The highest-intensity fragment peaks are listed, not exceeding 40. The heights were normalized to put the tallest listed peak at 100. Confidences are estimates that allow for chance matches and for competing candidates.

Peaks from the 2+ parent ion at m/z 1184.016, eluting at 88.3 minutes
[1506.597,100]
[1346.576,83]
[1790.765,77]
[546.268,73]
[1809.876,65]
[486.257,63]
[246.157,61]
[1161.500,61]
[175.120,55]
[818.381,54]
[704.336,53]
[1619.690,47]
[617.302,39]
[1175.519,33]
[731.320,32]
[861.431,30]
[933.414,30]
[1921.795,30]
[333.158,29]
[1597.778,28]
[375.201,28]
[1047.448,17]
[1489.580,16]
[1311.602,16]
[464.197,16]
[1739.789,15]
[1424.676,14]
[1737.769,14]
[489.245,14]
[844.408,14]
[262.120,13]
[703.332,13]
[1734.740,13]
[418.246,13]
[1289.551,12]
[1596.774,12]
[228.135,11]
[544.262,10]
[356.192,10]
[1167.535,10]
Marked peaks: 175.120 is y(1), 246.157 is y(2), 489.245 is y(4), 546.268 is y(5), 617.302 is y(6), 704.336 is y(7), 818.381 is y(8), 933.414 is y(9), 1047.448 is y(10), 1161.500 is y(11), 1289.551 is y(12), 1346.576 is y(13), 1506.597 is y(14), 1619.690 is y(15), 1790.765 is y(17), 1921.795 is y(18), 375.201 is b(4), 861.431 is b(9), 1489.580 is y(14)-NH3, 731.320 is b(8)-NH3, 844.408 is b(9)-NH3, 1175.519 is parent-NH3++, 228.135 is internal-NL, 262.120 is internal-GFG, 333.158 is internal-GFGA
Proposed sequence: IGFGAMGNLC(+57.02)GQNNDNSAGNEAR
Confidence in the match: 0.90
Close rivals: -
Calculated mass: 2366.0128 Da
Share of listed intensity explained: 76%
Protein's organism: Nematostella vectensis

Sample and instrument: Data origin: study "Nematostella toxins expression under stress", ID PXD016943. The origin of the sample is Nematostella vectensis. The sample: material: whole polyps (3 females pooled); strain: North Carolina population; treatment: control (20 °C, normal conditions). The digesting enzyme was trypsin. Mass spectrometer: Q Exactive. Fragmentation method: HCD.